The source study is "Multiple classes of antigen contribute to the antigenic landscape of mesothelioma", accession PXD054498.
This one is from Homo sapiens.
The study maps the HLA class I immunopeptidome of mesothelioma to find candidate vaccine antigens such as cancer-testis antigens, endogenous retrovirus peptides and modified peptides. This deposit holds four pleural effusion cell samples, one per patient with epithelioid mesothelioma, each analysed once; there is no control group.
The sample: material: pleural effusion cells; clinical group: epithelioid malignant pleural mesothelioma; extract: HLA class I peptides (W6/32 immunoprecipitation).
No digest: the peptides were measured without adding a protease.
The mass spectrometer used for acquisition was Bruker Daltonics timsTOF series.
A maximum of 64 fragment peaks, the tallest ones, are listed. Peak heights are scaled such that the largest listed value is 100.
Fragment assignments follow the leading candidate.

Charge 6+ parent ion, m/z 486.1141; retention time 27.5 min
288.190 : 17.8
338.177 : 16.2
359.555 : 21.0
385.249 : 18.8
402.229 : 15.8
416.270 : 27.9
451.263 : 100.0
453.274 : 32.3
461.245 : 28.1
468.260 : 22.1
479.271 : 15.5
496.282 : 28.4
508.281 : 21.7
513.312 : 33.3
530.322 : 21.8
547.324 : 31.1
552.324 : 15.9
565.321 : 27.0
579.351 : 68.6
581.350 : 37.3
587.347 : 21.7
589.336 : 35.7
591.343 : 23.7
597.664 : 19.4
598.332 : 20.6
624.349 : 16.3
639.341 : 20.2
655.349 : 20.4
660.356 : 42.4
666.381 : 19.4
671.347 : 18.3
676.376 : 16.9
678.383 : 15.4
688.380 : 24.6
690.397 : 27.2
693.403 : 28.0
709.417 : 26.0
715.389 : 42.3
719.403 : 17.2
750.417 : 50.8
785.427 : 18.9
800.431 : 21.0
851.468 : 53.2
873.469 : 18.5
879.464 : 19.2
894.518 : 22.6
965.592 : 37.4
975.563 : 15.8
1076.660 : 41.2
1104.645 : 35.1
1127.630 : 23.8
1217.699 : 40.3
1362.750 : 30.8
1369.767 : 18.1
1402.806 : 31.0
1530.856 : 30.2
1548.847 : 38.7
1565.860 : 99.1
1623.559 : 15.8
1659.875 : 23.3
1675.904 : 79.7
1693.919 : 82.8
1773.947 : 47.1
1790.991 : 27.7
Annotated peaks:
mz,ion
338.177,y2
451.263,y3
579.351,y4
693.403,y5
750.417,y6
851.468,y7
690.397,y11++
1565.860,y12
1693.919,y13
565.321,y13+++
1790.991,y14
597.664,y14+++
800.431,y19+++
385.249,b3
676.376,y5-NH3
1362.750,y11-NH3
1548.847,y12-NH3
1675.904,y13-H2O
1773.947,y14-NH3
1127.630,y18-NH3++
894.518,b7-NH3
496.282,b8-NH3++
1104.645,b9-NH3
552.324,b9-H2O++
513.312,KQKQ internal
Best match: KKQKQNRPIPQWIRMKTGNKIRY
Probability correct: 99%
Formula: C130H219N43O31S
Mass error: -6.6 ppm
Intensity explained: 51%
Backbone bonds with an ion: 12 of 22
Order not fixed by the main ion series: K1-Q3, Q5-I9, I13-K16, R22-Y23